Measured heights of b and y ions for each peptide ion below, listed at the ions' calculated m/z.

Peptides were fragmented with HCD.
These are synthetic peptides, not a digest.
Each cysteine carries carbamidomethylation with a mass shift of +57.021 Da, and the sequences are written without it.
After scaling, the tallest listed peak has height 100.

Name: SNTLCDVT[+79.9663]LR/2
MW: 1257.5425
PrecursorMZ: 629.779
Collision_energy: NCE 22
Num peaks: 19
175.119 14 y1
202.082 32 b2
288.203 14 y2
303.130 47 b3
416.214 22 b4
422.175 5 y6++
469.217 27 y3
478.717 6 y7++
529.241 27 y8++
568.285 10 y4
576.245 6 b5
586.263 4 y9++
683.312 32 y5
691.272 7 b6
790.340 6 b7
843.343 100 y6
956.427 43 y7
1057.475 37 y8
1084.438 1 b9

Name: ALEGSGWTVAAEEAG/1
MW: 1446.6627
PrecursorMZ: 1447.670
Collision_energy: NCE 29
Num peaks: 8
371.193 20 b4
515.246 29 b6
701.325 58 b7
802.373 100 b8
901.441 77 b9
972.479 80 b10
1043.516 58 b11
1172.558 25 b12

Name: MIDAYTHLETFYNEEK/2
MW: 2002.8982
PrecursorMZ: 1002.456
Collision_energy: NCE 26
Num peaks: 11
276.155 50 y2
431.196 50 b4
519.241 50 y4
682.304 25 y5
822.881 25 y13++
880.394 100 y14++
930.420 50 y7
945.450 50 b8
1059.463 75 y8
1172.547 75 y9
1309.606 50 y10

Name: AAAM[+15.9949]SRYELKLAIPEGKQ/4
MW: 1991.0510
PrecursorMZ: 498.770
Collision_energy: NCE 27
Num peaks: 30
143.081 30 b2
147.076 17 y1
214.119 4 b3
275.171 3 y2
279.648 67 y5++
302.647 1 b6++
332.193 12 y3
336.190 2 y6++
361.154 2 b4
441.236 3 b12+++
448.700 1 b8++
461.235 9 y4
478.931 2 b13+++
492.298 2 y9++
544.642 4 y14+++
548.840 4 y10++
558.288 100 y5
569.290 3 b10++
593.654 7 y15+++
617.333 83 y16+++
625.832 13 b11++
641.012 41 y17+++
661.350 24 b12++
671.372 8 y6
694.893 1 y12++
717.892 7 b13++
742.409 10 y7
855.493 7 y8
896.393 4 b8
1009.477 9 b9